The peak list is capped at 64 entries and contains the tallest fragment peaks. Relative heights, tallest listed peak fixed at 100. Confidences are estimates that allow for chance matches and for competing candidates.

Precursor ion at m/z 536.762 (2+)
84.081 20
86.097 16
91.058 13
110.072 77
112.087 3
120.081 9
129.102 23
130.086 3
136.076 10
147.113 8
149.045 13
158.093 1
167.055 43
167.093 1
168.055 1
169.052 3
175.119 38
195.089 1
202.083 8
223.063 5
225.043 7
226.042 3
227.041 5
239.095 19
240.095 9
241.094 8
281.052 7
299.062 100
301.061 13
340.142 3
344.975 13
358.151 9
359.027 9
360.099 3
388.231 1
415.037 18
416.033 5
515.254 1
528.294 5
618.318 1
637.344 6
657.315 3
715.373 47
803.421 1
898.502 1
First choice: YGHPTEAAAR - 0.90
PTMs: none
Chemical formula: C46H69N15O15
Calculated monoisotopic mass: 1071.5098 Da
Backbone bonds with an ion: 4 of 9
Precursor neutral mass: 1071.509 Da
Order not fixed by the main ion series: Y1-H3, T5-E6
Peaks accounted for:
84.081 20 (n/a)
86.097 16 (n/a)
91.058 13 (n/a)
110.072 77 (immonium H)
112.087 3 (immonium R-NH3)
120.081 9 (n/a)
129.102 23 (n/a)
130.086 3 (n/a)
136.076 10 (immonium Y)
147.113 8 (n/a)
149.045 13 (n/a)
158.093 1 (y1-NH3)
167.055 43 (n/a)
167.093 1 (n/a)
168.055 1 (n/a)
169.052 3 (n/a)
175.119 38 (y1)
195.089 1 (n/a)
202.083 8 (n/a)
223.063 5 (n/a)
225.043 7 (n/a)
226.042 3 (n/a)
227.041 5 (n/a)
239.095 19 (n/a)
240.095 9 (n/a)
241.094 8 (n/a)
281.052 7 (n/a)
299.062 100 (n/a)
301.061 13 (n/a)
340.142 3 (b3-H2O)
344.975 13 (n/a)
358.151 9 (b3)
359.027 9 (n/a)
360.099 3 (n/a)
388.231 1 (y4)
415.037 18 (n/a)
416.033 5 (n/a)
515.254 1 (n/a)
528.294 5 (n/a)
618.318 1 (y6)
637.344 6 (n/a)
657.315 3 (n/a)
715.373 47 (y7)
803.421 1 (n/a)
898.502 1 (n/a)

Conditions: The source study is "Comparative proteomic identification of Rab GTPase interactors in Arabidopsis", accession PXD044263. Sample from Arabidopsis thaliana. Conditions of this sample: strain: Col-0; material: roots; treatment: naphthyl acetic acid; dose: 5 µM; time: 3 days after treatment (17 days growth); medium: 0.3x Murashige and Skoog, 1% sucrose, liquid; extract: anti-GFP co-immunoprecipitation of crosslinked microsomes. Proteins were cut into peptides with trypsin. MS/MS acquired on Q Exactive.